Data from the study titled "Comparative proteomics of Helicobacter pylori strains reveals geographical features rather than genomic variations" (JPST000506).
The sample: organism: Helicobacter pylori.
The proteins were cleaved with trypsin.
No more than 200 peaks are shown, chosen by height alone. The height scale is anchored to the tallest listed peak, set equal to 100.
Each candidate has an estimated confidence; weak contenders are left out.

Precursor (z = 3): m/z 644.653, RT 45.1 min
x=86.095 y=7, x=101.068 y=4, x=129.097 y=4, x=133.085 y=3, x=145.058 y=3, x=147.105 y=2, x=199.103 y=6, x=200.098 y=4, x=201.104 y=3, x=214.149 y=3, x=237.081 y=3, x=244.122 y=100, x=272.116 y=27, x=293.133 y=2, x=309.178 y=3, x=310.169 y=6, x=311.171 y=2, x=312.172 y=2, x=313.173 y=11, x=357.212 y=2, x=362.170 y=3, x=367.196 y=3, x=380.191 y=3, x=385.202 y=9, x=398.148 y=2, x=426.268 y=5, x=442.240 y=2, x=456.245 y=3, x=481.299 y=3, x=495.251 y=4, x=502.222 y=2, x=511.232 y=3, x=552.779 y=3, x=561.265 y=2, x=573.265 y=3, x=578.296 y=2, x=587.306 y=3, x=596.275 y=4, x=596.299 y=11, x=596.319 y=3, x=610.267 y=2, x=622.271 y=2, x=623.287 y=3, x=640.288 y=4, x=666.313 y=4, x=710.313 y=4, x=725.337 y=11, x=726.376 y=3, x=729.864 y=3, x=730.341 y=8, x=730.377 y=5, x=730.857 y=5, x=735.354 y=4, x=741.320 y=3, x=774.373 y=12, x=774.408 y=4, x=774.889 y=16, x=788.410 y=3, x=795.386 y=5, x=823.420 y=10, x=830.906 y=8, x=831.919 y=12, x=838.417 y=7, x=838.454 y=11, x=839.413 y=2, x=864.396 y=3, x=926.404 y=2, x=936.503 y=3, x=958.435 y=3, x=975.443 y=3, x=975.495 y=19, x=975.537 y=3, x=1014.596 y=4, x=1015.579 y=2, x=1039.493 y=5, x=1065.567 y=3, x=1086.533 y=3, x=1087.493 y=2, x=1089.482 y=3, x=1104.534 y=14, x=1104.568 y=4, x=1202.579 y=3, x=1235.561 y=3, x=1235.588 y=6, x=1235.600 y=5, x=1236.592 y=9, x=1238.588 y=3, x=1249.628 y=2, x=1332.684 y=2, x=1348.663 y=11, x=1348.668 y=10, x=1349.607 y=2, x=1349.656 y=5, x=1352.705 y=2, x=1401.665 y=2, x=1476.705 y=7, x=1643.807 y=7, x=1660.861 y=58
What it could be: {"[+57.0215]-DVLAQLMEHLETGQYK": 0.55, "D[+57.0215]VLAQLMEHLETGQYK": 0.15}
Neutral mass: 1930.937 Da
Fragment assignments for the leading candidate: 244.12: a2, 1660.86: y14, 272.12: b2, 975.50: y8, 1104.53: y9, 774.37: y13^2+, 1348.66: y11, 596.30: y5, 725.34: y6, 385.20: b3, 730.34: y12-NH3^2+, 830.91: y14^2+, 838.42: y7, 1476.71: y12, 86.10: imm(L/I), 1643.81: y14-NH3, 310.17: y2, 426.27: int LAQL, 1349.66: y11 iso1, 730.38: y12-H2O^2+ iso1, 200.10: int AQ, 666.31: y11-NH3^2+, 495.25: y4, 101.07: imm(Q), 511.23: int LMEH, 1086.53: y9-H2O, 145.06: a1, 958.44: y8-NH3, 367.20: b3-H2O, 1235.56: y10, 729.86: y12-H2O^2+, 380.19: int EHL, 456.25: b4, 552.78: y9^2+, 587.31: y15^3+, 357.21: a3, 578.30: y5-H2O, 1087.49: y9-NH3, 311.17: y2 iso1, 502.22: int QLME, 398.15: int MEH, 839.41: y7 iso1